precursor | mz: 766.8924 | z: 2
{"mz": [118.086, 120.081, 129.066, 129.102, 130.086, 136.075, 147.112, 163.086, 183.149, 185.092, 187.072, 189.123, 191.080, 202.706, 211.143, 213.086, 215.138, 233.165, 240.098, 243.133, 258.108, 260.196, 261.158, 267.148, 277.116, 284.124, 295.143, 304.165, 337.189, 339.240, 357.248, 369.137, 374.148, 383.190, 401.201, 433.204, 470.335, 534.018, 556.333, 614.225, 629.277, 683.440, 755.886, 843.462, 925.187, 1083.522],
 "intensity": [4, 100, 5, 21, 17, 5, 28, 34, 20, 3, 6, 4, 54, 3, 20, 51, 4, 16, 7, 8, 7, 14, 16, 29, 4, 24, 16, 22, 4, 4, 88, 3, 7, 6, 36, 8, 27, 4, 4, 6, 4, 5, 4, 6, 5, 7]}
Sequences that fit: {"[Carbamyl]-FLEQEC[Carbamidomethyl]NVLPLK": 0.99}
Mods: carbamylation on the N-terminus and carbamidomethylation on C6 | Monoisotopic mass: 1531.7705 Da | Precursor mass error: -0.1 ppm | Share of listed intensity explained: 65% | Bonds covered: 9 of 11 | From protein: Pulmonary surfactant-associated protein B (SFTPB, P07988)
Peak identities: y1 147.11, y2 260.20, y3 357.25, y4 470.34, y6 683.44, y7 843.46, b1 191.08, b2 304.17, b3 433.20, y1-H2O 129.10, y1-NH3 130.09, y3-H2O 339.24, a1 163.09, int LP-CO 183.15, int LP 211.14, int LE-CO 215.14, int EQ-H2O 240.10, int LE 243.13, int EQ 258.11, int C[Carbamidomethyl]NV 374.15, imm(F) 120.08

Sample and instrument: Organism: Homo sapiens. Experimental condition: material: lung tissue; clinical group: adjacent non-tumor lung; method: label-free LC-MS/MS, Q Exactive, basic reversed-phase fractionation; fraction: bRPLC fraction 11. Proteolytic enzyme: trypsin. Dissociation method: HCD.